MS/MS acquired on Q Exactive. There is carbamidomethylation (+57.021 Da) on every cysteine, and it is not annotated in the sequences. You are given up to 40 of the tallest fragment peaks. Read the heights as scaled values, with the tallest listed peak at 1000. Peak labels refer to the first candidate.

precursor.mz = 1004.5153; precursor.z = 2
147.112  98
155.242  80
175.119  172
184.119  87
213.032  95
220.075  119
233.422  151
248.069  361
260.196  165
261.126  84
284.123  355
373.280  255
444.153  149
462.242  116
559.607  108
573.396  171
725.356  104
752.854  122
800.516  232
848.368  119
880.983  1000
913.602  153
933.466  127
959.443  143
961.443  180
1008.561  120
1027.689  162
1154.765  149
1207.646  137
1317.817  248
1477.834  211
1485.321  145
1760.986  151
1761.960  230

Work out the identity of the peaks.
y1 = 147.112 | y2 = 260.196 | y3 = 373.280 | y5 = 573.396 | y7 = 800.516 | y8 = 913.602 | y10 = 1154.765 | y11 = 1317.817 | y12 = 1477.834 | y15 = 1760.986 | y15^2 = 880.983 | b2 = 248.069 | a2 = 220.075 | internal-PGE = 284.123 | internal-CPGE = 444.153

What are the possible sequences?
SCPGECYQLINLSILLK
Chance of being right: 99%

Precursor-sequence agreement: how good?
Calculated m/z: 1004.5157; error: -0.4 ppm.